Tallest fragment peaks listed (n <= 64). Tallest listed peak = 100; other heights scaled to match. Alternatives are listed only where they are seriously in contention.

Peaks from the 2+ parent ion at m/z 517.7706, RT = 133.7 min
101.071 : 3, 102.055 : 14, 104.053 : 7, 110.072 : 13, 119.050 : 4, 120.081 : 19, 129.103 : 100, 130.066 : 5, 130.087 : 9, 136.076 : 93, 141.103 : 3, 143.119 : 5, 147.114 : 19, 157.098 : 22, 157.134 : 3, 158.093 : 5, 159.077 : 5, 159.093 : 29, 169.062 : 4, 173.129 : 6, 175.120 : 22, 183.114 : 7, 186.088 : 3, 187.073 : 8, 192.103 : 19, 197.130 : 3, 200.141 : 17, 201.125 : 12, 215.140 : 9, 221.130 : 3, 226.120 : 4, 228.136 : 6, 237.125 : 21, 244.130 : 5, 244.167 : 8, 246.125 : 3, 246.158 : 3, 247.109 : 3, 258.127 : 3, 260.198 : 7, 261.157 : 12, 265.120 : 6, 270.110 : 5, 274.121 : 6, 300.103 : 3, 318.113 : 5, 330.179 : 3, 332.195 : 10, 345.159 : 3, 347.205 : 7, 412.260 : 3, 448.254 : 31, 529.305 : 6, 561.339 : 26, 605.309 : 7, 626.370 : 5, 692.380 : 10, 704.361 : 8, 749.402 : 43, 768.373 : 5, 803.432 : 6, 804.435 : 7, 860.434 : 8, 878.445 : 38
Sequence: GVEGMITTAR
Confidence: 0.99
PTMs: none
Error: +3.9 ppm
Precursor neutral mass: 1033.527 Da
Residues whose order the peaks leave open: G1-V2
Interpreted peaks: a2 129.103, y7 749.402, y8 878.445, y4 448.254, y5 561.339, y1 175.120, b2 157.098, immonium E 102.055, y6 692.380, internal IT 215.140, internal EG 187.073, immonium M 104.053, y3 347.205, y1-NH3 158.093, internal EG-CO 159.077, internal EGM 318.113, internal EG-H2O 169.062, y3-NH3 330.179, internal EGM-H2O 300.103, y2 246.158, internal IT-H2O 197.130

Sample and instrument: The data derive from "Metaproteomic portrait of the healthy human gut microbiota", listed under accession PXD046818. Experimental condition: organism: human gut metagenome; material: feces; clinical group: healthy. Proteins were cut into peptides with trypsin. Which instrument and fragmentation? orbitrap and HCD.